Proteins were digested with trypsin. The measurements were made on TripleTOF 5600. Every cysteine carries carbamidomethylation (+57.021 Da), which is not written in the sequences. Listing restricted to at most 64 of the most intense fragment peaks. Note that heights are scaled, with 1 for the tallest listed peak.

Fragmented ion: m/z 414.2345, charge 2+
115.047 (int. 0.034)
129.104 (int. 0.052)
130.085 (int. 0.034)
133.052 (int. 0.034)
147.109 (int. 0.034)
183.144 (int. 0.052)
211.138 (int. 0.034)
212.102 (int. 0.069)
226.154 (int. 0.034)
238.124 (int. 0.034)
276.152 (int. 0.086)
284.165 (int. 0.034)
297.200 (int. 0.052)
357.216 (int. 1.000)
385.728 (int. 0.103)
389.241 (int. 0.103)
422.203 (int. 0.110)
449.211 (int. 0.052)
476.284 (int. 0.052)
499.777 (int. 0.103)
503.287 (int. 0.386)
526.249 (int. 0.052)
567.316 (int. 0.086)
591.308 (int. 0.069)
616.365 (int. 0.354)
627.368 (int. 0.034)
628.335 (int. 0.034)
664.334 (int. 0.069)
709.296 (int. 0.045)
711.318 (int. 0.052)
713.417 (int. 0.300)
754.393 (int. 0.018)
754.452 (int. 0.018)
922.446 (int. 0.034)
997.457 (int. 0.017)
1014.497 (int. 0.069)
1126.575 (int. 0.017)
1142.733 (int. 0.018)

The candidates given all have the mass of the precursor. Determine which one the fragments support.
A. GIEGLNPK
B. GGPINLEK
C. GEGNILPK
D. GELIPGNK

B; GGPINLEK.

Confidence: near certain
Fragment assignments:
129.104  y1-H2O
130.085  y1-NH3
212.102  b3
276.152  y2
357.216  y6^2
385.728  y7^2
389.241  y3
422.203  b5-NH3
503.287  y4
567.316  internal PINLE
616.365  y5
664.334  b7-NH3
713.417  y6